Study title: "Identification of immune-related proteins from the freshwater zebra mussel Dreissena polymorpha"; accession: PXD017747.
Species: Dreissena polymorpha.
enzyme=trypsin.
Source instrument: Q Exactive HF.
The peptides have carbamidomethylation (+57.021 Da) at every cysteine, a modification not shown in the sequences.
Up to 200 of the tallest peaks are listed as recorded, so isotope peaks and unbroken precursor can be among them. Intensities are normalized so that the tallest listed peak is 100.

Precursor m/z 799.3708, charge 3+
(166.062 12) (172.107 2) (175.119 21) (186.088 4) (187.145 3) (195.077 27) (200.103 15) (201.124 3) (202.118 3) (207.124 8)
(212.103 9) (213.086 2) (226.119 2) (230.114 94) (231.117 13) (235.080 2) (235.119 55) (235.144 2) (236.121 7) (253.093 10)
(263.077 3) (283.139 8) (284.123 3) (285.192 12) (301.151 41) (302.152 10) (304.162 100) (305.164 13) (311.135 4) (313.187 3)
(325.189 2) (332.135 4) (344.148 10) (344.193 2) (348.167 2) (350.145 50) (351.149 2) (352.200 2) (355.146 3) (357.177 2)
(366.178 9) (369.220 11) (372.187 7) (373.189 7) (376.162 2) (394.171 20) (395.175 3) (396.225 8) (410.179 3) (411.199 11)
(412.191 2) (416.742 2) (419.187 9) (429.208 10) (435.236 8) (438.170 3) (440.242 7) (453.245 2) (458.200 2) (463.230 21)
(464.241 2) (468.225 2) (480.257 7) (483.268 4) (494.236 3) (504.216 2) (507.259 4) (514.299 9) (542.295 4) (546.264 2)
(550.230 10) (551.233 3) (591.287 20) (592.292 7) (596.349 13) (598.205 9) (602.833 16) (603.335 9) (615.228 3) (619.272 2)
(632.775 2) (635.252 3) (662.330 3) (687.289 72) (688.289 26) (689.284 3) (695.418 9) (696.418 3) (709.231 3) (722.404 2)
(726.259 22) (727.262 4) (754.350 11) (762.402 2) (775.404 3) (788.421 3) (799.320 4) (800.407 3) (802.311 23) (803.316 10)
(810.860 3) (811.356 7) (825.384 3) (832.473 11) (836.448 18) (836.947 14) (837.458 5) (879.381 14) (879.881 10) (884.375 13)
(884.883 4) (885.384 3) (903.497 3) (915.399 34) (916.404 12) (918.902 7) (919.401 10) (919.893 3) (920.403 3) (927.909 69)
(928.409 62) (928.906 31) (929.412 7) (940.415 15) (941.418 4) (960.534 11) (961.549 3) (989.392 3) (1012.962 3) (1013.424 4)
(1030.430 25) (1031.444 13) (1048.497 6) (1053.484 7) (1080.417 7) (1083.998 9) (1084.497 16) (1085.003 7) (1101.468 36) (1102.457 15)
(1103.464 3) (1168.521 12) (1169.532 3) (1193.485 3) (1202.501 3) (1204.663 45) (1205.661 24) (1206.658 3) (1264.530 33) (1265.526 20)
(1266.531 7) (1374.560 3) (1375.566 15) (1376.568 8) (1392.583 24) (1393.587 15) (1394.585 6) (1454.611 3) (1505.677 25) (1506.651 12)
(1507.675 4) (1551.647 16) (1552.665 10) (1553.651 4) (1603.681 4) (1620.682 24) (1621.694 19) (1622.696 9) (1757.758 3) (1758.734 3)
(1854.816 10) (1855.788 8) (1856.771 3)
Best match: TQAAGIPHDIQYADIDHMDER - 99%
PTMs: none
Explained intensity: 67%
Cleavages seen: 19 of 20
Protein match: Maltase (DPMN_083432, A0A9D3Y8W0)
Position in protein: 2248-2268
Protein's organism: Dreissena polymorpha
Order not shown by the fragments: T1-Q2
Ions assigned: 172.107 int(QA-CO), 175.119 y1+, 200.103 int(QA), 202.118 a2+, 207.124 int(PH-CO), 212.103 b2-H2O+, 213.086 b2-NH3+, 230.114 b2+, 231.117 b2+ 13C, 235.119 int(PH), 236.121 int(PH) 13C, 253.093 int(HD), 283.139 b3-H2O+, 284.123 b3-NH3+, 301.151 b3+, 302.152 b3+ 13C, 304.162 y2+, 305.164 y2+ 13C, 313.187 int(AAGI), 344.148 y5++, 344.193 a4+, 350.145 int(PHD), 351.149 int(PHD) 13C, 357.177 int(DIQ), 366.178 int(HDI), 372.187 b4+, 411.199 b5-H2O+, 419.187 y3+, 429.208 b5+, 458.200 y7++, 463.230 int(IPHD), 494.236 int(HDIQ), 514.299 a6+, 542.295 b6+, 550.230 y4+, 551.233 y4+ 13C, 591.287 int(PHDIQ), 592.292 int(PHDIQ) 13C, 632.775 y10++, 687.289 y5+, 688.289 y5+ 13C, 754.350 int(PHDIQY), 802.311 y6+, 803.316 y6+ 13C, 810.860 y13++, 879.381 y14++, 879.881 y14++ 13C, 915.399 y7+, 916.404 y7+ 13C, 918.902 y15-H2O++, 919.401 y15-NH3++, 927.909 y15++, 928.409 y15++ 13C, 928.906 y15++ 13C2, 929.412 y15++ 13C3, 1012.962 y17++, 1030.430 y8+, 1083.998 y19++, 1084.497 y19++ 13C, 1085.003 y19++ 13C2, 1101.468 y9+, 1264.530 y10+, 1265.526 y10+ 13C, 1266.531 y10+ 13C2, 1374.560 y11-H2O+, 1375.566 y11-NH3+, 1376.568 y11-NH3+ 13C, 1392.583 y11+, 1393.587 y11+ 13C, 1394.585 y11+ 13C2, 1505.677 y12+, 1603.681 y13-NH3+, 1620.682 y13+, 1621.694 y13+ 13C, 1622.696 y13+ 13C2, 1757.758 y14+, 1854.816 y15+